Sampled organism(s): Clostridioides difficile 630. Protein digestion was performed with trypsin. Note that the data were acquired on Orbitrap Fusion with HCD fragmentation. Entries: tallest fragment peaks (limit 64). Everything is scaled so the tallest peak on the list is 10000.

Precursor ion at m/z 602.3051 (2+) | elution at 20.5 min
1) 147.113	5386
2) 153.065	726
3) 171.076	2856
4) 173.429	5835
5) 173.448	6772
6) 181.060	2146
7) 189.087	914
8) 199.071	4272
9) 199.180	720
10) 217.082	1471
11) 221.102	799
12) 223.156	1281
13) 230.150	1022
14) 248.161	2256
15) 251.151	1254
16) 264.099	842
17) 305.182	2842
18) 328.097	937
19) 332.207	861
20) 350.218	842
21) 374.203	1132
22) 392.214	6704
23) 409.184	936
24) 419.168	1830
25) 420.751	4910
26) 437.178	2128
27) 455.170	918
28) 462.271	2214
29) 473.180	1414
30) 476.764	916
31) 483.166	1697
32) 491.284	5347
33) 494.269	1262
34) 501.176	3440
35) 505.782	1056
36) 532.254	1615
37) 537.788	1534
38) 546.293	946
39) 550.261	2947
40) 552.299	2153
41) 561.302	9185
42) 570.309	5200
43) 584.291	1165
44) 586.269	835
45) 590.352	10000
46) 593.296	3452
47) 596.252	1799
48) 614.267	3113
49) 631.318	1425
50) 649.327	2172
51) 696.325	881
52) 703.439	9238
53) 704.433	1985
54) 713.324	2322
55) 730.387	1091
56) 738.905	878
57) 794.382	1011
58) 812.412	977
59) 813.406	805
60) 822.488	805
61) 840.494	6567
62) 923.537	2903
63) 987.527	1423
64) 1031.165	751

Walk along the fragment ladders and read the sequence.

Charge 2+ and m/z 602.3051 put the neutral mass of the precursor at 1202.596 Da.

y ions, from the C-terminus, starting at water plus a proton (19.018):
y1 147.113: +128.095 = K
y2 248.161: +101.048 = T
y3 305.182: +57.021 = G
y4 392.214: +87.032 = S
y5 491.284: +99.070 = V
y6 590.352: +99.068 = V
y7 703.439: +113.087 = L/I
y8 840.494: +137.055 = H
y9 987.527: +147.033 = M(+15.99)
Intact peptide (MH+) less the final y ion: 216.08 = a mass that would fit C + L/I, or D + T, or E + S

With a proton (1.007) as the starting point, the b ladder from the N-terminus reads:
b2 217.082: +216.075 = a mass that would fit C + L/I, or D + T, or E + S
b4 501.176: +284.094 = a mass that would fit H + M(+15.99)
b5 614.267: +113.091 = L/I
b6 713.324: +99.057 = V

Combined: [216.075 Da]M[Oxidation]HLVVSGTK. These steps give only the mass of each gap. Mass does not tell L from I, so L stands for either.

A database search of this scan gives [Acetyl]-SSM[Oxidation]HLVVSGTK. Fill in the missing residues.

216.075: [Acetyl]-SS, 216.075 by calculation
Peptide mass: 1202.597 Da (calculated).

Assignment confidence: good, 90%
Peaks accounted for:
147.113: y1
248.161: y2
305.182: y3
392.214: y4
491.284: y5
590.352: y6
703.439: y7
840.494: y8
420.751: y8++
987.527: y9
494.269: y9++
537.788: y10++
217.082: b2
501.176: b4
614.267: b5
713.324: b6
230.150: y2-H2O
374.203: y4-H2O
822.488: y8-H2O
923.537: y9-CH4SO
462.271: y9-CH4SO++
505.782: y10-CH4SO++
199.071: b2-H2O
437.178: b4-CH4SO
483.166: b4-H2O
550.261: b5-CH4SO
596.252: b5-H2O
649.327: b6-CH4SO
794.382: b7-H2O
189.087: a2
473.180: a4
586.269: a5
570.309: prec-CH4SO++
593.296: prec-H2O++
223.156: int(HL-CO)
251.151: int(HL)
350.218: int(HLV)